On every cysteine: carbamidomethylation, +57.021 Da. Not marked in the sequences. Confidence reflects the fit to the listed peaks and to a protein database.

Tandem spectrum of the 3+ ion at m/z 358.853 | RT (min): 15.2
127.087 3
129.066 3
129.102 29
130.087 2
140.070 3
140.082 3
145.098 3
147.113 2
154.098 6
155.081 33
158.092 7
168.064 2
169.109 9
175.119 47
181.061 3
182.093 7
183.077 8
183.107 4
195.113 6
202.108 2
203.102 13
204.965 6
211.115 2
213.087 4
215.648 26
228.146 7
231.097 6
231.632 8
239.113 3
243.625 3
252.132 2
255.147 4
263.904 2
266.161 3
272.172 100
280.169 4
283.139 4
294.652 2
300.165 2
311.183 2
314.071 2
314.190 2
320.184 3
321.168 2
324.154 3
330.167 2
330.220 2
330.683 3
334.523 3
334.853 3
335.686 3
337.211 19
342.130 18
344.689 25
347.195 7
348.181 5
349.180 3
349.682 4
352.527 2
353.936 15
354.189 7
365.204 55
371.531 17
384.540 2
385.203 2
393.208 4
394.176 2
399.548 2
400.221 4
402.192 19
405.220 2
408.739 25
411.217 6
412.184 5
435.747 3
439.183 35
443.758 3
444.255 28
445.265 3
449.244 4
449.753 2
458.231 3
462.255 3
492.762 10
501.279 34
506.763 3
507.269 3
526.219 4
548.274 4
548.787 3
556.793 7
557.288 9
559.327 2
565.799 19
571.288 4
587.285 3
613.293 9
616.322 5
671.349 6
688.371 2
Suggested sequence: RAHPPEDPR
Posterior probability: 95%
Alternatives: none
Intensity explained: 40%
Bonds covered: 5 of 8
Source protein: Zinc finger protein ubi-d4 (DPF2, Q92785)
Species: Homo sapiens
Observed mass: 1073.537 Da
Annotation: {"272.172": "y2", "365.204": "b3", "175.119": "y1", "439.183": "int(PPED)", "402.192": "b7^2", "337.211": "a3", "342.130": "int(PED)", "613.293": "y5", "231.632": "b4^2", "158.092": "y1-NH3", "347.195": "b3-H2O", "228.146": "b2", "348.181": "b3-NH3", "255.147": "y2-NH3", "283.139": "y7^3", "183.107": "b3^2", "324.154": "int(PPE)", "462.255": "b4"}

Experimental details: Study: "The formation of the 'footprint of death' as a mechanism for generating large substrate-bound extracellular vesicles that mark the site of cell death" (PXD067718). The sample originates from Homo sapiens. Experimental condition: strain: A431; treatment: BH3-mimetic cocktail (ABT-737 plus S63845); dose: 2.5 µM ABT-737, 0.5 µM S63845. Enzyme: trypsin. How were the spectra acquired? On Orbitrap Eclipse, using HCD.